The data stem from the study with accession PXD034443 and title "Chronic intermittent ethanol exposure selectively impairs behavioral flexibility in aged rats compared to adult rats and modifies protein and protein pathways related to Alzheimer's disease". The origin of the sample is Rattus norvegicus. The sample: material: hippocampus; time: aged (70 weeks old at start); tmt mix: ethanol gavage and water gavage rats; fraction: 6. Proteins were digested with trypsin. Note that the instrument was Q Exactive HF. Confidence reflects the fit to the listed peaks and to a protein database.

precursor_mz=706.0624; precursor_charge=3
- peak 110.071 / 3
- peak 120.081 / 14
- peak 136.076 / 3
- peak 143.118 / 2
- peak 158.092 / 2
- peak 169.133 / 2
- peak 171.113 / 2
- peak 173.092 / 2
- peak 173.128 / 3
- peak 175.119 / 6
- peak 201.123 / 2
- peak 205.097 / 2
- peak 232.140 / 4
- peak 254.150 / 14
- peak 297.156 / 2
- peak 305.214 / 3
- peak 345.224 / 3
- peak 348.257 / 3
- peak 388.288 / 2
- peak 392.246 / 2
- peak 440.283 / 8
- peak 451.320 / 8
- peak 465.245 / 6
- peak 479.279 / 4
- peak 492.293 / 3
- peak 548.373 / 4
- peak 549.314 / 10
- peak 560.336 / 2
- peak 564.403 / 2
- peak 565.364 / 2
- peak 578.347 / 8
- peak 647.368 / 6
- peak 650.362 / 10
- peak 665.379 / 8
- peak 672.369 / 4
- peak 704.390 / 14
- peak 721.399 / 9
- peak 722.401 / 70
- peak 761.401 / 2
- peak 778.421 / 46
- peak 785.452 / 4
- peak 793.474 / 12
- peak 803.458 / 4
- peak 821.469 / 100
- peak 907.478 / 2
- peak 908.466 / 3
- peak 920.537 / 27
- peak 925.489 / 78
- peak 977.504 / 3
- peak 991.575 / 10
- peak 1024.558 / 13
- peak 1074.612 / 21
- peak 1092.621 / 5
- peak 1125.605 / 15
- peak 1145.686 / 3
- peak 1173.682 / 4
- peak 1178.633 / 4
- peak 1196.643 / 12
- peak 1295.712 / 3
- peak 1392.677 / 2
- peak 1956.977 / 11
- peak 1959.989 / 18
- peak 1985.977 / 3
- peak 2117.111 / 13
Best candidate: (tmtpro)-SSVSGVVATVFGATGFLGR 0.99
Elemental formula: C89[13C]7H155N23[15N]2O28
Calculated mass: 2115.1649 Da
Error: +0.2 ppm
Matched intensity: 82%
Backbone bonds with an ion: 18 of 18
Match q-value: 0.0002
Protein: NADH dehydrogenase [ubiquinone] 1 alpha subcomplex subunit 9, mitochondrial (Ndufa9, Q5BK63)
Position in protein: 49-67
Taxon: Rattus norvegicus
Order not shown by the fragments: none
Marked peaks:
ion	m/z
b6	821.469
y9	925.489
b5	722.401
y8	778.421
b7	920.537
b9-H2O	1074.612
y11	1125.605
b5-H2O	704.390
imm F	120.081
y10	1024.558
a6	793.474
y12	1196.643
y5	549.314
b8	991.575
y6	650.362
y7	721.399
b4	665.379
b3	578.347
b4-H2O	647.368
y1	175.119
b9	1092.621
b10-H2O	1173.682
b2	479.279
y12-H2O	1178.633
y2	232.140
b6-H2O	803.458
internal-TV-CO	173.128
y13	1295.712
intact tag	305.214
y9-NH3	908.466
y3	345.224
y4	492.293
b1	392.246
y9-H2O	907.478
internal-AT	173.092
b3-H2O	560.336
internal-VA	171.113
internal-FG	205.097
internal-VA-CO	143.118
y1-NH3	158.092
internal-TV	201.123
y8-NH3	761.401